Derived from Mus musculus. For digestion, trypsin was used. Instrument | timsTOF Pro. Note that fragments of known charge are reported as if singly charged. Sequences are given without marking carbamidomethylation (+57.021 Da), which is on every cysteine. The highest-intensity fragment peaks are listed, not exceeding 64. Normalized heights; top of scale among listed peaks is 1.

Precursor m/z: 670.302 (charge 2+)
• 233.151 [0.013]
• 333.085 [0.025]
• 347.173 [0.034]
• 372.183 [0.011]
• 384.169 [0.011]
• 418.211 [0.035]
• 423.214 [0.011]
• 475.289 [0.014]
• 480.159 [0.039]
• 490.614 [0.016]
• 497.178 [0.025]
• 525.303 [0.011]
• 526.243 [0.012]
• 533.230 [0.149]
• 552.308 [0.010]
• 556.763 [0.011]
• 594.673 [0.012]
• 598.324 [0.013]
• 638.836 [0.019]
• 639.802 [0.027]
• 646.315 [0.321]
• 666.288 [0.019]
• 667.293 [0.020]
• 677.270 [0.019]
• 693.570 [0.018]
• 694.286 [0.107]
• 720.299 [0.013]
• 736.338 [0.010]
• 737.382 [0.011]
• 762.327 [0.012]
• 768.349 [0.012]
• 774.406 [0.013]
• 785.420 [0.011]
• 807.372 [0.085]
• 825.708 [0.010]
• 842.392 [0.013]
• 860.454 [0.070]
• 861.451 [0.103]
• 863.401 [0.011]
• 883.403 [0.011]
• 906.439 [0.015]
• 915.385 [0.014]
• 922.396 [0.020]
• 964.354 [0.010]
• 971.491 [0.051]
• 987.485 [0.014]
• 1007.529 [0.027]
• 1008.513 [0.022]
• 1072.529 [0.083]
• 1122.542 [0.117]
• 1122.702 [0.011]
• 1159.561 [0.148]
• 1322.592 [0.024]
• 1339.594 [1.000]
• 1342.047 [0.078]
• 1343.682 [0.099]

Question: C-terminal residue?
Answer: Arginine, i.e. R.

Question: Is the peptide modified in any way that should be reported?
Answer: Yes. On the peptide: hydroxyisobutyrylation on K5.

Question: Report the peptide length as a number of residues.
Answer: 11 amino acid residues.

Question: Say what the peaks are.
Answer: 333.085 (b3), 347.173 (y3), 418.211 (y4), 475.289 (internal FK(+86.04)I), 480.159 (b4), 533.230 (y5), 646.315 (y6), 666.288 (a5), 677.270 (b5-NH3), 694.286 (b5), 807.372 (b6), 860.454 (y7), 922.396 (b7), 1007.529 (y8), 1122.542 (y9), 1339.594 (p)

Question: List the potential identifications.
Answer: GCDFK(+86.04)IDAGDR (confidence 90%)